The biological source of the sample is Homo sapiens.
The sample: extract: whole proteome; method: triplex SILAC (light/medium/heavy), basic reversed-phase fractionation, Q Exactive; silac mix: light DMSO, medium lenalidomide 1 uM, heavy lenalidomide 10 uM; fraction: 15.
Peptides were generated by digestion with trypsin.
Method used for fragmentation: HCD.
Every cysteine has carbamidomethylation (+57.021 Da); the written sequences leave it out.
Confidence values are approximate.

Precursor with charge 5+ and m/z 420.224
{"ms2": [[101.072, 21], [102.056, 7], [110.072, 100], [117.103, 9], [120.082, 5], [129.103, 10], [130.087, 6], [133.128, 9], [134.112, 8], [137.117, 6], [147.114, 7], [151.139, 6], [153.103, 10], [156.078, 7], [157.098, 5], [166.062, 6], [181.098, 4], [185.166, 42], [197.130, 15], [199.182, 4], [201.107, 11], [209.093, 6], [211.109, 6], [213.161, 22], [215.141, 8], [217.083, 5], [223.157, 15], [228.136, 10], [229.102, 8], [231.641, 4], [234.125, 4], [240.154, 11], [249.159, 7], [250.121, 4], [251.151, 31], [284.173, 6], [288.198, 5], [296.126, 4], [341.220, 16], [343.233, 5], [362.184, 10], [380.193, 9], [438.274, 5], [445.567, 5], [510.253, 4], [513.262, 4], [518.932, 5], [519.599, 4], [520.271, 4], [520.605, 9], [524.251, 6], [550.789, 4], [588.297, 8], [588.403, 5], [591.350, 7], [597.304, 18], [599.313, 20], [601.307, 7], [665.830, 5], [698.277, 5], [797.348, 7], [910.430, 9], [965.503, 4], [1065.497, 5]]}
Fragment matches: 147.11 [y1 +K] | 284.17 [y2 +H] | 965.50 [y8] | 597.30 [y10^2 +PM] | 665.83 [y11^2 +H] | 213.16 [b2 +LV] | 341.22 [b3 +Q] | 438.27 [b4 +P] | 129.10 [y1-18] | 130.09 [y1-17] | 240.15 [y4-17^2] | 588.30 [y10-18^2] | 185.17 [a2] | 362.18 [internal ELH-18] | 380.19 [internal ELH] | 698.28 [internal PMACTH] | 101.07 [imm(Q)] | 102.06 [imm(E)] | 110.07 [imm(H)]
Call: LVQPSELHPMACTHVLHK [good]
Elemental formula: C92H149N27O25S2
Calculated mass: 2096.0659 Da
Share of listed intensity explained: 48%
From protein: RING finger protein 214 (RNF214, Q8ND24)
Protein positions: 664-681
Organism: Homo sapiens
Precursor neutral mass: 2096.084 Da